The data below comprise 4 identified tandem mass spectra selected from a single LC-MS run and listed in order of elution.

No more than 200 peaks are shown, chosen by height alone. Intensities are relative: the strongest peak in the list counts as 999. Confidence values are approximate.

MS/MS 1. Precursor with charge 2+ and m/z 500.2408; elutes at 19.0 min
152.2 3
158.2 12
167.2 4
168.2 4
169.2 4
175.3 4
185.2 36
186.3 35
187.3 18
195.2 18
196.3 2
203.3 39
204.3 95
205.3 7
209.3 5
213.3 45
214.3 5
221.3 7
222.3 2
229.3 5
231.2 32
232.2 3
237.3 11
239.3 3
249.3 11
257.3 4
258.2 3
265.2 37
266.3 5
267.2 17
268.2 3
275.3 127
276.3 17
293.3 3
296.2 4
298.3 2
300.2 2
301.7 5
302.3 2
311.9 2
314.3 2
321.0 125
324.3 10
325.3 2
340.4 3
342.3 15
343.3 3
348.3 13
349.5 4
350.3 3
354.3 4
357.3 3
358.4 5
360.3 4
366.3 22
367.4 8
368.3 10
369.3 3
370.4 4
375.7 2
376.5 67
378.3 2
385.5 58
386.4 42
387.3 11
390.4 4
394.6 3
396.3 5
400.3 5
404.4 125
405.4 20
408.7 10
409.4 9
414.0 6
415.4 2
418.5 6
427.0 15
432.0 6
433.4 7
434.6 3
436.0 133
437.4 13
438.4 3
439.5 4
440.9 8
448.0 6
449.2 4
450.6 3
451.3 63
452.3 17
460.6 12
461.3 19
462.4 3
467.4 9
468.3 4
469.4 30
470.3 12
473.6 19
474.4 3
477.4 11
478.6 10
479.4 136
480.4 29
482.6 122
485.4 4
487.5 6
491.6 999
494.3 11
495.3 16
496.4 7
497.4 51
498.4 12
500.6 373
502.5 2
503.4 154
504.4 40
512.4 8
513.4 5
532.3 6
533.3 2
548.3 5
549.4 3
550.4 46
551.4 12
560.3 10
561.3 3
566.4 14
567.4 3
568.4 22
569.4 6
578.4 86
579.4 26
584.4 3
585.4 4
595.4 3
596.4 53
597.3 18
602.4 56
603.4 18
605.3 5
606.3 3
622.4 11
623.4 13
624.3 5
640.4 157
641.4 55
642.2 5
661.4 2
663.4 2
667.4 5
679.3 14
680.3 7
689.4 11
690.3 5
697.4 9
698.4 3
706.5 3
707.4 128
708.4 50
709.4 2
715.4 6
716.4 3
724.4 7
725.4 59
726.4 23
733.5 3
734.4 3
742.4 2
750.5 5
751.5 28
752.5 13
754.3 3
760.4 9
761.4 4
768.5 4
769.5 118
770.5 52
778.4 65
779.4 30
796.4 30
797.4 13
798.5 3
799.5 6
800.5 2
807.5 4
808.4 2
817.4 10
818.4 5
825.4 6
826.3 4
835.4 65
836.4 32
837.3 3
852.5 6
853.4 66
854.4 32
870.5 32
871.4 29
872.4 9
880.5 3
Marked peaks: 204.3 [y2]; 213.3 [b2-H2O]; 231.2 [b2]; 275.3 [y3]; 321.0 [y6++]; 404.4 [y4]; 405.4 [y4 iso1]; 436.0 [y8++]; 479.4 [b4-H2O]; 480.4 [b4-H2O iso1]; 491.6 [prec-H2O++]; 497.4 [b4]; 498.4 [b4 iso1]; 503.4 [y5]; 504.4 [y5 iso1]; 578.4 [b5-H2O]; 579.4 [b5-H2O iso1]; 596.4 [b5]; 597.3 [b5 iso1]; 640.4 [y6]; 641.4 [y6 iso1]; 707.4 [b6-H2O]; 708.4 [b6-H2O iso1]; 725.4 [b6]; 726.4 [b6 iso1]; 751.5 [y7-H2O]; 752.5 [y7-H2O iso1]; 769.5 [y7]; 770.5 [y7 iso1]; 778.4 [b7-H2O]; 779.4 [b7-H2O iso1]; 796.4 [b7]; 797.4 [b7 iso1]; 835.4 [b8-H2O]; 836.4 [b8-H2O iso1]; 853.4 [b8]; 854.4 [b8 iso1]; 870.5 [y8]
Top candidate: ETEHVEAGK (confidence 99%)
Intensity explained: 63% | Bond coverage: 8 of 8 | Neutral mass: 998.467 Da | Order taken from the database: none

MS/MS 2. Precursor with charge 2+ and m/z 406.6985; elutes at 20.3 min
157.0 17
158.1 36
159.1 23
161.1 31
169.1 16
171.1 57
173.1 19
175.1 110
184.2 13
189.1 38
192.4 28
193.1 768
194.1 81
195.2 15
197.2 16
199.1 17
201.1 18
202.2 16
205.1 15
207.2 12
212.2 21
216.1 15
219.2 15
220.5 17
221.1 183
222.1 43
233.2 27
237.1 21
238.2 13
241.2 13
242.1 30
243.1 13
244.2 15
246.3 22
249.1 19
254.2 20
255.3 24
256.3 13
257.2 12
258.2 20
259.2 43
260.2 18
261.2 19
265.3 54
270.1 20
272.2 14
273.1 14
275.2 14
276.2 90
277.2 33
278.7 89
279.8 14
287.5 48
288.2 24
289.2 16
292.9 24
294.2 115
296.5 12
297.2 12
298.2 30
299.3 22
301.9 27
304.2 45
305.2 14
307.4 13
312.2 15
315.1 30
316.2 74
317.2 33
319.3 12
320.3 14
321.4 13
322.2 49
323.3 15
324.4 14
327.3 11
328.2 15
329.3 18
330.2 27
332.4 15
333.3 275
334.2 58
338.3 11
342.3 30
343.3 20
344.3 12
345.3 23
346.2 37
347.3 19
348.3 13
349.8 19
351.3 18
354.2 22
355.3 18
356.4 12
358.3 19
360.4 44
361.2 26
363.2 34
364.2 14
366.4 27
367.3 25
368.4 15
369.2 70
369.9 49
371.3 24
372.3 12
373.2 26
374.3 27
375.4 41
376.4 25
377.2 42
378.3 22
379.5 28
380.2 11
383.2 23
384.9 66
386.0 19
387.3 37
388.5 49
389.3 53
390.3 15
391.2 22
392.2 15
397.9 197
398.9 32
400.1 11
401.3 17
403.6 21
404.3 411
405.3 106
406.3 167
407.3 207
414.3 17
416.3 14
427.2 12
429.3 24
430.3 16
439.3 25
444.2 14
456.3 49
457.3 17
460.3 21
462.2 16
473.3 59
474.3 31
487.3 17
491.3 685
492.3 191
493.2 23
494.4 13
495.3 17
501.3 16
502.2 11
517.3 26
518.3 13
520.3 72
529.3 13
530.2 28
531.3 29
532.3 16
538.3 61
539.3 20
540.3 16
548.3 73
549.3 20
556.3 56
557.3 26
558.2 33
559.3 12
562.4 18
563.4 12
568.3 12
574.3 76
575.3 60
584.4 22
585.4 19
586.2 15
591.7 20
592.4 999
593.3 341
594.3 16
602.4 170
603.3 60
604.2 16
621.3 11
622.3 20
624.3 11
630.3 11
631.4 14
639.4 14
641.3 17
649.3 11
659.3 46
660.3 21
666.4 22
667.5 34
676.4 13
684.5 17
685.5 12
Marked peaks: 175.1 [y1]; 193.1 [a2]; 221.1 [b2]; 276.2 [y2]; 294.2 [a3]; 304.2 [b3-H2O]; 322.2 [b3]; 333.3 [y3]; 391.2 [b4-H2O]; 397.9 [prec-H2O++]; 404.3 [y4]; 405.3 [y4 iso1]; 473.3 [y5-H2O]; 491.3 [y5]; 492.3 [y5 iso1]; 574.3 [y6-H2O]; 592.4 [y6]; 593.3 [y6 iso1]
Top candidate: GYTSAGTR (confidence 99%)
Intensity explained: 49% | Bond coverage: 6 of 7 | Neutral mass: 811.382 Da | Order taken from the database: G1-Y2

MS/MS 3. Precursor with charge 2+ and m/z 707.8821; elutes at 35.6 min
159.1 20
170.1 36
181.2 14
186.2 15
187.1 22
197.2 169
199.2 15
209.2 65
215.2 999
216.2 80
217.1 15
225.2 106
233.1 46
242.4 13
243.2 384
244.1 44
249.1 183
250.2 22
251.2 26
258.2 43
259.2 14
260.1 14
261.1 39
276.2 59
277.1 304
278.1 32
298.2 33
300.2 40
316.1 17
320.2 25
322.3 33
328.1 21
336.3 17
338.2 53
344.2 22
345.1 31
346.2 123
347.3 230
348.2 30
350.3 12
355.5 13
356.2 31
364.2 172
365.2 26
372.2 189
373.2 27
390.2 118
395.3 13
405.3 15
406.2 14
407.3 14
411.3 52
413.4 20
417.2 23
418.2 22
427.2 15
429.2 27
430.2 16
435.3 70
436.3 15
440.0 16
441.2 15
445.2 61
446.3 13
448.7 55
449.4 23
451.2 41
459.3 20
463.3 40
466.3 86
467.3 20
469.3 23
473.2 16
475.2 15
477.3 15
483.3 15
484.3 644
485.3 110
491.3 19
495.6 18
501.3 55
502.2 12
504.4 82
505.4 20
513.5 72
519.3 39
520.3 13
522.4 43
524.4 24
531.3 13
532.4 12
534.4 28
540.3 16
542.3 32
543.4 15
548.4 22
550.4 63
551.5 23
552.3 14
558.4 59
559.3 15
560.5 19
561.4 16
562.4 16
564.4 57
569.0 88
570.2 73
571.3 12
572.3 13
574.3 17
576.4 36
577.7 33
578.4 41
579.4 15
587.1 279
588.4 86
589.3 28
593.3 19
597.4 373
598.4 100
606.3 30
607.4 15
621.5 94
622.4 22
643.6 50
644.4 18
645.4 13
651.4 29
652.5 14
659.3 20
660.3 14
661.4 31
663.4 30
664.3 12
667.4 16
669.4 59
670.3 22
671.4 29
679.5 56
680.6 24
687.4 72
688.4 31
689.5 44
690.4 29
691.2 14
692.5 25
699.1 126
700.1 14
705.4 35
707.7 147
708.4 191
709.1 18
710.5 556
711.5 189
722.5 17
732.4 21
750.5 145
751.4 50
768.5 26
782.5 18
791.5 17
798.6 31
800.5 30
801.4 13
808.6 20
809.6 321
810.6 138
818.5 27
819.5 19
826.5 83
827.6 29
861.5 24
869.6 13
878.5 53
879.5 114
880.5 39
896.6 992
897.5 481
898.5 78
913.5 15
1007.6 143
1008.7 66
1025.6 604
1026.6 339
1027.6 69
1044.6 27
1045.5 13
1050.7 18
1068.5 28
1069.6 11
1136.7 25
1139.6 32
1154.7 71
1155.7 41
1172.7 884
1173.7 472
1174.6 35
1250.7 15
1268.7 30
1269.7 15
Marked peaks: 215.2 [a2]; 225.2 [b2-H2O]; 243.2 [b2]; 258.2 [y2-H2O]; 276.2 [y2]; 347.3 [y3]; 372.2 [b3-H2O]; 373.2 [b3-H2O iso1]; 390.2 [b3]; 466.3 [y4-H2O]; 467.3 [y4-H2O iso1]; 484.3 [y4]; 485.3 [y4 iso1]; 501.3 [b4-H2O]; 502.2 [b4-H2O iso1]; 504.4 [y9-H2O++]; 519.3 [b4]; 520.3 [b4 iso1]; 578.4 [a5]; 587.1 [y10++]; 588.4 [b5-H2O]; 589.3 [b5-H2O iso1]; 597.4 [y5]; 598.4 [y5 iso1]; 606.3 [b5]; 607.4 [b5 iso1]; 687.4 [b6-H2O]; 688.4 [b6-H2O iso1]; 692.5 [y6-H2O]; 699.1 [prec-H2O++]; 705.4 [b6]; 710.5 [y6]; 711.5 [y6 iso1]; 800.5 [b7-H2O]; 801.4 [b7-H2O iso1]; 809.6 [y7]; 810.6 [y7 iso1]; 818.5 [b7]; 879.5 [y8-NH3]; 880.5 [y8-NH3 iso1]; 896.6 [y8]; 897.5 [y8 iso1]; 1007.6 [y9-H2O]; 1025.6 [y9]; 1026.6 [y9 iso1]; 1068.5 [b9]; 1069.6 [b9 iso1]; 1139.6 [b10]; 1154.7 [y10-H2O]; 1172.7 [y10]; 1173.7 [y10 iso1]
Top candidate: EIFESVLLHAEK (confidence 99%)
Intensity explained: 64% | Bond coverage: 9 of 11 | Neutral mass: 1413.750 Da | Order taken from the database: E1-I2, E11-K12

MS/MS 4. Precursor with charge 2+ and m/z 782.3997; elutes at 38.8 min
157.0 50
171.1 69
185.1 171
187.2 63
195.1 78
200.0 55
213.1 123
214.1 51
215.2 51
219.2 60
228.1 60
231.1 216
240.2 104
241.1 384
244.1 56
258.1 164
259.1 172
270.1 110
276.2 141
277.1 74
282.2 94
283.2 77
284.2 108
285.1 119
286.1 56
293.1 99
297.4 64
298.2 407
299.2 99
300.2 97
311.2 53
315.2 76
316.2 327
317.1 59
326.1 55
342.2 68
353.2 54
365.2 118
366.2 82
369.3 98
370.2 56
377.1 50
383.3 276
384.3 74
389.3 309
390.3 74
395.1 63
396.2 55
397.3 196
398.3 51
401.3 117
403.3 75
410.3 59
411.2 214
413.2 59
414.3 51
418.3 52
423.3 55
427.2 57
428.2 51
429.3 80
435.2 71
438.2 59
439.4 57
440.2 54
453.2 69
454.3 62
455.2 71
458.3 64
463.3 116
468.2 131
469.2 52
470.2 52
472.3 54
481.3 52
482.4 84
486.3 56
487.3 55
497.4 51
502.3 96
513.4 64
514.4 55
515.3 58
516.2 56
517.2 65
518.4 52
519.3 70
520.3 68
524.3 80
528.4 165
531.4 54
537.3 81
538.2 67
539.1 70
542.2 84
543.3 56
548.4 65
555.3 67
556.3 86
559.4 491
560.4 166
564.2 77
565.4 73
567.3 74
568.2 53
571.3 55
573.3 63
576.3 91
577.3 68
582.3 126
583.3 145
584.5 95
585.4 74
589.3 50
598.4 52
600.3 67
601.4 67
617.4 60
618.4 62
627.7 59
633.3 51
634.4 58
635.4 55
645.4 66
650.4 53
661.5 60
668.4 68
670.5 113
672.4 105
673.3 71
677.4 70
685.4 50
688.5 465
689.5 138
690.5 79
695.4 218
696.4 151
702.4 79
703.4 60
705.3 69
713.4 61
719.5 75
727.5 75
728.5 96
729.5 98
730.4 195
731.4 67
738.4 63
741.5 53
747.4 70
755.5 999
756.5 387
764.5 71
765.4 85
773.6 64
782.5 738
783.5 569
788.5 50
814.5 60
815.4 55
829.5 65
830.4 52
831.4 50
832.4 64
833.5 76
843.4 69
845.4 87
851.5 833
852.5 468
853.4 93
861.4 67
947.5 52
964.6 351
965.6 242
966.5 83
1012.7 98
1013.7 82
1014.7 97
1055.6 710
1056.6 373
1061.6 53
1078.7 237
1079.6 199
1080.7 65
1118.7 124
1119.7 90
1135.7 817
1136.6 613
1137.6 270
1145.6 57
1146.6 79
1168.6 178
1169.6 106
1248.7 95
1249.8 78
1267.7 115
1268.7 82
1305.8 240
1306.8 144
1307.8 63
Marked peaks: 231.1 [a2]; 241.1 [b2-H2O]; 259.1 [b2]; 276.2 [y2]; 298.2 [b3-H2O]; 316.2 [b3]; 389.3 [y3]; 390.3 [y3 iso1]; 401.3 [a4]; 411.2 [b4-H2O]; 429.3 [b4]; 458.3 [a5]; 468.2 [b5-H2O]; 469.2 [b5-H2O iso1]; 486.3 [b5]; 502.3 [y4]; 559.4 [y5]; 560.4 [y5 iso1]; 582.3 [b6-H2O]; 583.3 [b6-NH3]; 600.3 [b6]; 670.5 [y6-H2O]; 688.5 [y6]; 689.5 [y6 iso1]; 695.4 [b7-H2O]; 713.4 [b7]; 833.5 [y7-H2O]; 851.5 [y7]; 852.5 [y7 iso1]; 964.6 [y8]; 965.6 [y8 iso1]; 1061.6 [y9-NH3]; 1078.7 [y9]; 1079.6 [y9 iso1]; 1118.7 [y10-NH3]; 1119.7 [y10-NH3 iso1]; 1135.7 [y10]; 1136.6 [y10 iso1]; 1248.7 [y11]; 1249.8 [y11 iso1]; 1305.8 [y12]; 1306.8 [y12 iso1]
Top candidate: EEGLGNLYEGLLEK (confidence 99%)
Intensity explained: 38% | Bond coverage: 11 of 13 | Neutral mass: 1562.785 Da | Order taken from the database: E13-K14

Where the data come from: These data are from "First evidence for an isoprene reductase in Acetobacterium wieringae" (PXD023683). An anaerobic enrichment culture dominated by Acetobacterium wieringae (with a minor Comamonas sp.) was grown on H2/bicarbonate with or without isoprene to find proteins involved in isoprene reduction to methylbutene. Label-free comparative metaproteomics of replicate cultures from both conditions was combined with metagenome-assembled genomes. Pooled cell aggregates bead-beaten, 30 kDa filter washed, FASP with DTT/iodoacetamide and trypsin; nanoLC C18 30 min gradient, Orbitrap Fusion Lumos positive ESI data-dependent acquisition, label-free. The sample: organism: enrichment culture (Acetobacterium wieringae and Comamonas sp.); material: cells; medium: H2/bicarbonate minimal medium; treatment: isoprene; time: 10 days. Digestion enzyme: trypsin. Note that the data were acquired on Orbitrap Fusion Lumos with HCD fragmentation. Fragment tolerance: 0.5 m/z.